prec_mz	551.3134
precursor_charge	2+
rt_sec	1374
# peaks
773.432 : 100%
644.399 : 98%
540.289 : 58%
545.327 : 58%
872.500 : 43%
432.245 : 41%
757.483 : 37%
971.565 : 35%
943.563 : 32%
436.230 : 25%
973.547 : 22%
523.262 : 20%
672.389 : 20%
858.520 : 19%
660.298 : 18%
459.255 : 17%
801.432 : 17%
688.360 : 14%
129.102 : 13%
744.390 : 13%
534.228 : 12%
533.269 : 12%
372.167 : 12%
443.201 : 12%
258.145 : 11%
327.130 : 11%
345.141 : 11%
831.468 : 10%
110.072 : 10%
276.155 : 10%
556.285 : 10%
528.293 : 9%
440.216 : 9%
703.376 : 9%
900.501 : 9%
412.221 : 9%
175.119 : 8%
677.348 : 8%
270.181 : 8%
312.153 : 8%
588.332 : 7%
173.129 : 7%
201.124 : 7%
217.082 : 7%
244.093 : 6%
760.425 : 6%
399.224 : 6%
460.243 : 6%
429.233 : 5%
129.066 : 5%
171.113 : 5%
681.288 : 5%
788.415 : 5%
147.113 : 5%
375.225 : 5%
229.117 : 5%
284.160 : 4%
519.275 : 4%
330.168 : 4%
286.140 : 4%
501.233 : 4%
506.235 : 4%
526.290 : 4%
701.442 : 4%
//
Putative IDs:
* GADTIVLGVEK (confidence 0.99)
Modified residues: none
Monoisotopic mass: 1100.6077 Da
Matched intensity: 37%
Measured neutral mass: 1100.612 Da
Assignments:
ion	m/z
y6	644.399
y5	545.327
y4	432.245
y7	757.483
y9	973.547
y1-H2O	129.102
y2-H2O	258.145
b4-H2O	327.130
b4	345.141
y2	276.155
b5-H2O	440.216
internal VLG	270.181
internal DTI-H2O	312.153
b3	244.093
internal LGVE	399.224
internal DTIV	429.233
b2	129.066
y1	147.113
y3	375.225
internal DTI	330.168
internal GVE	286.140

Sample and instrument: The sample analysed here came from Polytomella sp. SAG 198.80. Recorded for this sample: strain: SAG 198.80; material: cells; medium: HAP medium with acetate (1 gC/L); time: exponential growth phase. Protease used: trypsin. The measurements were made on Q Exactive HF.